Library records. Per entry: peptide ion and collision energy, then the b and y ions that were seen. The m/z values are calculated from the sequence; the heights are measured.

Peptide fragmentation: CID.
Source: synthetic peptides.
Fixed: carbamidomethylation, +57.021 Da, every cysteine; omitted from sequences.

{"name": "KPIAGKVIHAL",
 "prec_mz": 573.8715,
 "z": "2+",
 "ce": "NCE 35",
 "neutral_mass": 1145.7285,
 "masses": [203.139, 226.155, 234.152, 298.200, 339.239, 340.198, 347.734, 369.237, 404.276, 410.276, 453.282, 461.298, 467.298, 472.806, 508.324, 509.824, 552.350, 680.445, 694.461, 737.467, 807.545, 808.504, 921.588, 944.604, 1015.641, 1018.641],
 "heights": [2, 3, 3, 2, 8, 13, 2, 2, 2, 6, 6, 24, 10, 18, 100, 61, 17, 1, 3, 8, 6, 13, 7, 4, 2, 16],
 "ion": ["y2", "b2", "b5^2", "b6^2", "b3", "y3", "b7^2", "y7^2", "b8^2", "b4", "y4", "y9^2", "b5", "b9^2", "b10^2", "y10^2", "y5", "y6", "b7", "y7", "b8", "y8", "y9", "b9", "b10", "y10"]}

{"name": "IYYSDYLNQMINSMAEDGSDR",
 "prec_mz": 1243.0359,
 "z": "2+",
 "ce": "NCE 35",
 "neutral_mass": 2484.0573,
 "masses": [434.199, 440.218, 549.226, 597.756, 642.277, 663.277, 678.269, 749.306, 784.327, 805.340, 880.346, 918.424, 967.379, 979.915, 1023.431, 1032.467, 1081.422, 1104.962, 1160.526, 1186.494, 1194.505, 1291.566, 1325.546, 1404.650, 1453.605, 1518.693, 1567.648, 1605.725, 1680.732, 1736.766, 1807.803, 1843.795, 1936.846, 1958.822],
 "heights": [16, 4, 9, 2, 2, 1, 10, 31, 2, 9, 11, 13, 33, 3, 6, 8, 100, 8, 27, 2, 37, 20, 56, 44, 27, 11, 59, 8, 19, 14, 8, 17, 4, 5],
 "ion": ["y4", "b3", "y5", "y11^2", "b5", "y12^2", "y6", "y7", "y14^2", "b6", "y8", "b7", "y9", "y17^2", "y18^2", "b8", "y10", "y19^2", "b9", "y20^2", "y11", "b10", "y12", "b11", "y13", "b12", "y14", "b13", "y15", "b14", "b15", "y16", "b16", "y17"]}

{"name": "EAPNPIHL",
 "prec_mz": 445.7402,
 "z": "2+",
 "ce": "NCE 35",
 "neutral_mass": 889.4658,
 "masses": [201.087, 269.161, 345.700, 380.193, 382.245, 479.298, 593.341, 690.393],
 "heights": [2, 9, 100, 2, 2, 39, 2, 9],
 "ion": ["b2", "y2", "y6^2", "b7^2", "y3", "y4", "y5", "y6"]}